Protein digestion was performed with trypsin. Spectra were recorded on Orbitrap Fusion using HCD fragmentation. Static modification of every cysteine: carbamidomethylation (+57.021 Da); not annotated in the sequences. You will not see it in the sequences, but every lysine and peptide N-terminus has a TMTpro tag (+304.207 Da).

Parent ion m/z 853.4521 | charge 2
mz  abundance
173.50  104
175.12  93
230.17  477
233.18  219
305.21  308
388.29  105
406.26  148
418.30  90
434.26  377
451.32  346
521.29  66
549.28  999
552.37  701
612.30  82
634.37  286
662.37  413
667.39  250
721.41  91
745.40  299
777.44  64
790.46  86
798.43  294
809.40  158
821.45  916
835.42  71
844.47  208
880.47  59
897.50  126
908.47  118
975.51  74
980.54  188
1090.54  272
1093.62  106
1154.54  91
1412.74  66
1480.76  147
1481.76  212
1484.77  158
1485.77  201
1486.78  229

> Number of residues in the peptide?
The peptide is 9 residues long.

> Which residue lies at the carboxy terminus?
Lysine, written K.

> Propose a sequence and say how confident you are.
EDIM(ox)VMDTK (confidence 99%)

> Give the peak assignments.
305.21 = intact tag; 406.26 = a1; 434.26 = b1; 451.32 = y1; 521.29 = a2; 549.28 = b2; 552.37 = y2; 634.37 = a3; 662.37 = b3; 667.39 = y3; 745.40 = b4-CH4SO; 798.43 = y4; 809.40 = b4; 821.45 = precursor-CH4SO^2; 844.47 = b5-CH4SO; 880.47 = y5-NH3; 897.50 = y5; 908.47 = b5; 975.51 = b6-CH4SO; 980.54 = y6-CH4SO; 1090.54 = b7-CH4SO; 1093.62 = y7-CH4SO; 1154.54 = b7

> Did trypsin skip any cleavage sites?
None present.

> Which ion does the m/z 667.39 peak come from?
The signal at m/z 667.39 corresponds to y3, namely the last 3 residues (DTK), charge 1+.

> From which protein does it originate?
Inositol 1,4,5-trisphosphate-gated calcium channel ITPR1 (Itpr1, P29994), residues 963 to 971.

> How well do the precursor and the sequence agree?
Theory gives m/z 853.4534; the error is then -1.6 ppm.